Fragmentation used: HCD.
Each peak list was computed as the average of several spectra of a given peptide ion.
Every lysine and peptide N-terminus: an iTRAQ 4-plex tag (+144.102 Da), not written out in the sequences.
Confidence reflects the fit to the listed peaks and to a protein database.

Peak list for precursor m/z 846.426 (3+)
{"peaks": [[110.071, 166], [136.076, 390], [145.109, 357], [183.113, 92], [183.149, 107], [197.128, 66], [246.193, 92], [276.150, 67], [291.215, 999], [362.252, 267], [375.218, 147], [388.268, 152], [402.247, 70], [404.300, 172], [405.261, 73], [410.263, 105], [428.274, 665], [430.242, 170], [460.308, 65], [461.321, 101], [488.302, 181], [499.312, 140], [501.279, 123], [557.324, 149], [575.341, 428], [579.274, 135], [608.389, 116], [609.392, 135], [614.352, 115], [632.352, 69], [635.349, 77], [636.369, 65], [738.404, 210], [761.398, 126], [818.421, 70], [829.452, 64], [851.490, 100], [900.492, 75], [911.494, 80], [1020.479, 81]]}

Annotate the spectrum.
291.215 -> y1 +K; 428.274 -> y2 +H; 738.404 -> y4 +YF; 851.490 -> y5 +L; 276.150 -> b1 +M; 375.218 -> b2 +V; 488.302 -> b3 +L; 632.352 -> b5 +SG; 761.398 -> b6 +E; 818.421 -> b7 +G; 1020.479 -> b9 +SD; 410.263 -> y2-H2O; 557.324 -> b4-H2O; 614.352 -> b5-H2O; 460.308 -> a3; 110.071 -> immonium H; 136.076 -> immonium Y; 145.109 -> cleaved tag

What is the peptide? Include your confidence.
MVLSGEGSDEIFGGYLYFHK
Confidence: almost certain, 99%